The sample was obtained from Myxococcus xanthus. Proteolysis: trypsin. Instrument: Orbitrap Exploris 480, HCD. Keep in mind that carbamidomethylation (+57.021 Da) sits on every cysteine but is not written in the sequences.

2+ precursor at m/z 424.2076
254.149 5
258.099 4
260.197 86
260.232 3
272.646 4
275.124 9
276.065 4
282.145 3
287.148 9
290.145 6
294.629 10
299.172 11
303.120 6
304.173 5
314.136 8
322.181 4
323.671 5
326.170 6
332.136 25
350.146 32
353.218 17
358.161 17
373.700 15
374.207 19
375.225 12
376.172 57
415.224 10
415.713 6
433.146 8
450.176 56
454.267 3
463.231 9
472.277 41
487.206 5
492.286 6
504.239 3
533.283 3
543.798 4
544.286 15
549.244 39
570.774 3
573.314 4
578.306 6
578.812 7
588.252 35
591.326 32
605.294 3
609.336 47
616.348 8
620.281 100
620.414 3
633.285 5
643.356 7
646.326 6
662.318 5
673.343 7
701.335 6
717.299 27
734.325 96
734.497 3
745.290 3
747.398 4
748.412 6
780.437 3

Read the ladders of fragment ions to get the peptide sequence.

The 2+ precursor at m/z 424.2076 corresponds to a neutral mass of 846.401 Da.

The y series goes from the C-terminus, and its starting value is water plus a proton (19.018):
y2 290.145: +271.127 = maybe D + R; order not shown
y3 450.176: +160.031 = C(+57.02)
y4 549.244: +99.068 = V
y5 620.281: +71.037 = A
y6 734.325: +114.044 = N
Last y -> MH+ (whole peptide): 113.08 = L/I

From these steps alone: LNAVC[271.127 Da]. Mass does not tell L from I, so L stands for either.

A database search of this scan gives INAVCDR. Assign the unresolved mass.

271.127: DR, 271.128 by calculation
Whole peptide: calculated 846.402 Da, measured 846.401.

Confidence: 99%
Assignments: {"y5": 620.28, "y6": 734.33, "y3": 450.18, "y4": 549.24, "y6-NH3": 717.30, "b3": 299.17, "y4(2+)": 275.12, "y3-NH3": 433.15, "y2": 290.15, "b3-NH3": 282.15}
Looks chimeric with: THHPDLK/2 at m/z 424.23, with y2 260.20, y3 375.23, b3 376.17, y4 472.28, b5 588.25, y5 609.34, b6 701.34